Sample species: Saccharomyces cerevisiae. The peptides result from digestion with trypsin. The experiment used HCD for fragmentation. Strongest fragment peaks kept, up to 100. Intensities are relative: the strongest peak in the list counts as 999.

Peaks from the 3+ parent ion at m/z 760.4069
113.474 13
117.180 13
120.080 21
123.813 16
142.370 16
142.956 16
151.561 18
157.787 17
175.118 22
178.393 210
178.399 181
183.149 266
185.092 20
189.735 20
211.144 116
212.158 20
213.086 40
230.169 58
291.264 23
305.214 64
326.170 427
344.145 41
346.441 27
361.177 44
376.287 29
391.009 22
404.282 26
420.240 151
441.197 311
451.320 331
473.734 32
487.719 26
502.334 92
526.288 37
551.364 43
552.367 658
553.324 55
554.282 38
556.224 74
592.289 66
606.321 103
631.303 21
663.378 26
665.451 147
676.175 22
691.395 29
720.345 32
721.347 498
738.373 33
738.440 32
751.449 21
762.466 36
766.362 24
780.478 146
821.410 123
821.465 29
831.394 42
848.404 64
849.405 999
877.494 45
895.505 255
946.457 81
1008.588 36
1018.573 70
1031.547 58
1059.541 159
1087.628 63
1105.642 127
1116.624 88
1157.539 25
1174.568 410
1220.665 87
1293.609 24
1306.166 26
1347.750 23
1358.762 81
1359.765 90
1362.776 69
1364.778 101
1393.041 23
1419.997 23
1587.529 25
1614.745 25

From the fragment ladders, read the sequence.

The precursor at m/z 760.4069, charge 3+, has a neutral mass of 2278.199 Da.

y ions: C-terminus first, starting mass water plus a proton (19.018):
y1 451.320: +432.302 = K(+304.21)
y2 552.367: +101.047 = T
y3 665.451: +113.084 = L/I
y4 780.478: +115.027 = D
y5 895.505: +115.027 = D
y6 1008.588: +113.083 = L/I
y7 1105.642: +97.054 = P
y8 1220.665: +115.023 = D
Taking the last y ion from MH+ leaves 1058.54 = an unresolved gap

b series from the N-terminal end, starting value H+ (1.007):
b1 420.240: +419.233 = D with the terminal +304.21
b2 606.321: +186.081 = W
b3 721.347: +115.026 = D
b4 849.405: +128.058 = Q
b5 946.457: +97.052 = P
b6 1059.541: +113.084 = L/I
b7 1174.568: +115.027 = D
b(n) 1614.745: +440.177 = an unresolved gap
Spacing between the final b ion and MH+ minus water: 646.45 = an unresolved gap

The matched sequence, [+304.2071]-DWDQPIDPLDDLTK[+304.2071], has a theoretical mass of 2278.198 Da. The mass differences alone cannot distinguish L from I.

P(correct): 99%
Fragment ions: 849.41 = b4, 552.37 = y2, 721.35 = b3, 326.17 = internal PID, 1174.57 = b7, 451.32 = y1, 441.20 = internal DPLD, 183.15 = internal PI-CO, 895.51 = y5, 1059.54 = b6, 420.24 = b1, 665.45 = y3, 780.48 = y4, 1105.64 = y7, 821.41 = a4, 211.14 = internal PI, 606.32 = b2, 1220.67 = y8, 946.46 = b5, 305.21 = whole tag, 1087.63 = y7-H2O, 1031.55 = a6, 553.32 = y7 2+, 877.49 = y5-H2O, 831.39 = b4-H2O, 344.15 = internal LDD, 213.09 = internal DP, 554.28 = internal PLDDL, 762.47 = y4-H2O, 1008.59 = y6, 1614.75 = b11, 1157.54 = b7-NH3, 185.09 = internal DP-CO